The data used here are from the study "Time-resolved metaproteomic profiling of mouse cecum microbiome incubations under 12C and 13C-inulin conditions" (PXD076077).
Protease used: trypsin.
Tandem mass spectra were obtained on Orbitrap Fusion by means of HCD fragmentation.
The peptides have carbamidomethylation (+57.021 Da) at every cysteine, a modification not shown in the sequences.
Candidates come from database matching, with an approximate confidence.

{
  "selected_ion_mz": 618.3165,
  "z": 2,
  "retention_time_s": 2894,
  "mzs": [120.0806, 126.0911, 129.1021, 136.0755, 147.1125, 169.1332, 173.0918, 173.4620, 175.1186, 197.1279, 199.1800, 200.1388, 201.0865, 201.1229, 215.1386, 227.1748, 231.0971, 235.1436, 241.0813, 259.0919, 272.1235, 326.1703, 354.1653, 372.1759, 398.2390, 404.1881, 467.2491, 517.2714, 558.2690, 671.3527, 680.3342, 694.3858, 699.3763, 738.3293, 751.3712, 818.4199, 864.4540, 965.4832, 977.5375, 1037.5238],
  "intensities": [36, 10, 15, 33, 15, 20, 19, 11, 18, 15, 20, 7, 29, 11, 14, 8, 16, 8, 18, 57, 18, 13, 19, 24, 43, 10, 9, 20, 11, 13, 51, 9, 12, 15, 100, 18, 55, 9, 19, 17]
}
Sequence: EEIIAYLNDR (99%)
Mods: none | Order taken from the database: N8-D9
Peak labels: [(136.0755, "imm Y"), (175.1186, "y1"), (199.1800, "internal-II-CO"), (227.1748, "internal-II"), (231.0971, "a2"), (241.0813, "b2-H2O"), (259.0919, "b2"), (354.1653, "b3-H2O"), (372.1759, "b3"), (404.1881, "y3"), (467.2491, "b4-H2O"), (517.2714, "y4"), (680.3342, "y5"), (751.3712, "y6"), (864.4540, "y7"), (977.5375, "y8")]